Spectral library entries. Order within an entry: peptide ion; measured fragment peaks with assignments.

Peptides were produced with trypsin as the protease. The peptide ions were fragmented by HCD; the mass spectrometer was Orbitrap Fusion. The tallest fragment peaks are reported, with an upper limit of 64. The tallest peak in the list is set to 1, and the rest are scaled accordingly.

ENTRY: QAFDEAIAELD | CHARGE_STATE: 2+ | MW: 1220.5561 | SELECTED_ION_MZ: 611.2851
│ mass/charge │ Abundance │ annotation │
│ 120.0806 │ 0.314 │ imm. F │
│ 121.3513 │ 0.052 │  │
│ 124.4722 │ 0.062 │  │
│ 126.4555 │ 0.052 │  │
│ 127.8404 │ 0.053 │  │
│ 129.1022 │ 0.159 │  │
│ 131.4865 │ 0.079 │  │
│ 134.0448 │ 0.318 │ y1 │
│ 136.0756 │ 0.172 │  │
│ 143.6311 │ 0.063 │  │
│ 143.9058 │ 0.065 │  │
│ 155.0816 │ 0.114 │  │
│ 170.8082 │ 0.065 │  │
│ 172.1086 │ 0.102 │ a2 │
│ 173.0924 │ 0.128 │ internal EA-CO │
│ 173.4287 │ 0.479 │  │
│ 183.0769 │ 0.094 │ b2-NH3 │
│ 184.0598 │ 0.072 │  │
│ 185.1287 │ 0.132 │ internal AI │
│ 191.1176 │ 0.101 │ internal AF-CO │
│ 197.1282 │ 0.179 │  │
│ 200.1026 │ 0.198 │ b2 │
│ 201.0869 │ 0.808 │ internal EA │
│ 215.1393 │ 0.180 │  │
│ 219.1129 │ 0.090 │ internal AF │
│ 245.0768 │ 0.233 │ internal DE │
│ 247.1288 │ 0.812 │ y2 │
│ 263.1031 │ 0.119 │ internal FD │
│ 296.1610 │ 0.109 │ internal EAI-H2O │
│ 314.1707 │ 0.183 │ internal EAI │
│ 316.1143 │ 0.500 │ internal DEA │
│ 326.6946 │ 0.091 │  │
│ 329.1464 │ 0.115 │  │
│ 347.1703 │ 0.187 │ b3 │
│ 355.0693 │ 0.164 │  │
│ 373.5310 │ 0.108 │  │
│ 392.1466 │ 0.095 │ internal FDE │
│ 444.1880 │ 0.158 │ b4-H2O │
│ 445.1726 │ 0.329 │ b4-NH3 │
│ 462.1978 │ 0.123 │ b4 │
│ 463.1834 │ 0.231 │ internal AFDE │
│ 470.3711 │ 0.086 │  │
│ 516.2080 │ 0.145 │  │
│ 534.2200 │ 0.163 │  │
│ 573.2318 │ 0.166 │ b5-H2O │
│ 574.2141 │ 0.346 │ b5-NH3 │
│ 586.2601 │ 0.099 │  │
│ 591.2403 │ 0.127 │ b5 │
│ 617.2536 │ 0.141 │  │
│ 619.1254 │ 0.081 │  │
│ 627.2422 │ 0.102 │  │
│ 644.2670 │ 0.295 │ b6-H2O │
│ 645.2544 │ 0.328 │ b6-NH3 │
│ 647.3023 │ 0.109 │  │
│ 662.2788 │ 1.000 │ b6 │
│ 747.3629 │ 0.126 │ a7 │
│ 757.3505 │ 0.212 │ b7-H2O │
│ 773.8184 │ 0.096 │  │
│ 775.3627 │ 0.248 │ b7 │
│ 828.3899 │ 0.177 │ b8-H2O │
│ 846.3997 │ 0.174 │ b8 │
│ 957.4305 │ 0.136 │ b9-H2O │
│ 975.4366 │ 0.105 │ b9 │
│ 976.8553 │ 0.092 │  │
END
Probability correct: 99%

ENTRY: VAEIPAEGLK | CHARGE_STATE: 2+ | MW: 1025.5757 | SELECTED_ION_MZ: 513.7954
│ mass/charge │ Abundance │ annotation │
│ 101.0710 │ 0.826 │  │
│ 102.0549 │ 0.094 │ imm. E │
│ 110.0713 │ 0.104 │  │
│ 120.0808 │ 0.535 │  │
│ 129.0659 │ 0.446 │  │
│ 129.1022 │ 0.705 │ y1-H2O │
│ 130.0863 │ 0.280 │ y1-NH3 │
│ 136.0757 │ 0.284 │  │
│ 141.1023 │ 0.091 │  │
│ 143.1179 │ 0.472 │ a2 │
│ 145.0607 │ 0.098 │  │
│ 147.1129 │ 0.507 │ y1 │
│ 159.1127 │ 0.095 │  │
│ 169.0972 │ 0.099 │  │
│ 171.1129 │ 0.624 │ b2 │
│ 173.4272 │ 0.089 │  │
│ 175.1192 │ 0.167 │  │
│ 183.1490 │ 0.107 │  │
│ 186.0876 │ 0.108 │  │
│ 197.1284 │ 0.106 │  │
│ 201.0872 │ 0.137 │  │
│ 201.1233 │ 0.105 │  │
│ 215.1391 │ 0.134 │  │
│ 219.1492 │ 0.130 │  │
│ 237.1235 │ 0.063 │  │
│ 240.1341 │ 0.132 │  │
│ 242.0774 │ 0.075 │  │
│ 244.1658 │ 0.078 │  │
│ 260.0888 │ 0.072 │  │
│ 260.1971 │ 0.335 │ y2 │
│ 272.1234 │ 0.092 │  │
│ 298.1400 │ 0.099 │ internal PAE │
│ 300.1556 │ 0.376 │ b3 │
│ 301.1140 │ 0.065 │  │
│ 307.6794 │ 0.075 │ y6^2+ │
│ 317.2188 │ 0.184 │ y3 │
│ 334.1386 │ 0.121 │  │
│ 343.2330 │ 0.069 │  │
│ 346.1753 │ 0.077 │  │
│ 355.1617 │ 0.126 │ internal PAEG │
│ 419.1876 │ 0.098 │  │
│ 440.2517 │ 0.193 │  │
│ 446.2605 │ 0.110 │ y4 │
│ 447.2238 │ 0.119 │  │
│ 460.3144 │ 0.130 │  │
│ 468.2458 │ 0.093 │ internal PAEGL │
│ 486.2561 │ 0.078 │  │
│ 517.2983 │ 0.097 │ y5 │
│ 534.2143 │ 0.066 │  │
│ 575.8468 │ 0.075 │  │
│ 614.3511 │ 1.000 │ y6 │
│ 623.3790 │ 0.093 │  │
│ 643.3416 │ 0.107 │  │
│ 648.3686 │ 0.080 │  │
│ 705.3839 │ 0.120 │  │
│ 724.4235 │ 0.200 │  │
│ 727.4317 │ 0.100 │ y7 │
│ 734.2941 │ 0.103 │  │
│ 735.3999 │ 0.134 │  │
│ 819.5017 │ 0.073 │  │
│ 837.5072 │ 0.158 │  │
│ 856.4804 │ 0.170 │ y8 │
│ 927.5145 │ 0.172 │ y9 │
│ 965.6041 │ 0.131 │  │
END
Probability correct: 99%

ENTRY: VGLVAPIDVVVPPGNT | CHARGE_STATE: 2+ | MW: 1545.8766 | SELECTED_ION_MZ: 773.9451
│ mass/charge │ Abundance │ annotation │
│ 130.0496 │ 0.014 │  │
│ 131.1220 │ 0.012 │  │
│ 134.2413 │ 0.013 │  │
│ 136.0759 │ 0.028 │  │
│ 161.0105 │ 0.014 │  │
│ 169.2283 │ 0.015 │  │
│ 173.4300 │ 0.116 │  │
│ 183.1503 │ 0.016 │  │
│ 204.3548 │ 0.014 │  │
│ 207.6129 │ 0.019 │  │
│ 216.0979 │ 0.019 │ y2-H2O │
│ 240.9221 │ 0.017 │  │
│ 241.1158 │ 0.017 │  │
│ 252.1348 │ 0.031 │ internal PPG │
│ 269.1245 │ 0.046 │ internal PGN │
│ 270.1815 │ 0.093 │ b3 │
│ 313.2240 │ 0.034 │  │
│ 326.1715 │ 0.097 │ internal PID │
│ 341.2182 │ 0.093 │ internal GLVA │
│ 341.2544 │ 0.026 │ a4 │
│ 345.5338 │ 0.021 │  │
│ 366.1768 │ 0.076 │ internal PPGN │
│ 367.1601 │ 0.027 │  │
│ 369.2492 │ 0.036 │ b4 │
│ 370.1722 │ 0.031 │ y4-H2O │
│ 371.1551 │ 0.033 │ y4-NH3 │
│ 384.1878 │ 0.052 │  │
│ 388.1828 │ 0.150 │ y4 │
│ 389.2862 │ 0.019 │  │
│ 395.2654 │ 0.019 │ internal VVVP │
│ 397.2085 │ 0.038 │ internal APID │
│ 397.2436 │ 0.042 │  │
│ 398.1691 │ 0.019 │  │
│ 412.2919 │ 0.039 │ a5 │
│ 413.2407 │ 0.019 │ internal DVVV │
│ 414.2344 │ 0.017 │  │
│ 423.2359 │ 0.047 │  │
│ 424.2184 │ 0.021 │  │
│ 425.2397 │ 0.120 │ internal PIDV │
│ 440.2185 │ 0.018 │  │
│ 440.2881 │ 0.052 │ b5 │
│ 467.2253 │ 0.046 │ y5-H2O │
│ 468.2096 │ 0.066 │ y5-NH3 │
│ 485.1945 │ 0.028 │  │
│ 485.2355 │ 1.000 │ y5 │
│ 496.2758 │ 0.034 │  │
│ 496.3128 │ 0.036 │  │
│ 524.3078 │ 0.131 │ internal PIDVV │
│ 576.1839 │ 0.023 │  │
│ 584.3007 │ 0.029 │ y6 │
│ 595.3446 │ 0.050 │  │
│ 609.5043 │ 0.018 │  │
│ 623.3759 │ 0.064 │ internal PIDVVV │
│ 625.1766 │ 0.019 │  │
│ 628.2856 │ 0.024 │  │
│ 646.2957 │ 0.025 │  │
│ 659.2269 │ 0.018 │  │
│ 689.3421 │ 0.023 │  │
│ 694.4140 │ 0.029 │  │
│ 765.4485 │ 0.031 │ b8 │
│ 864.5181 │ 0.046 │ b9 │
│ 892.5526 │ 0.026 │  │
│ 963.5857 │ 0.032 │ b10 │
│ 1262.0724 │ 0.020 │  │
END
Probability correct: 99%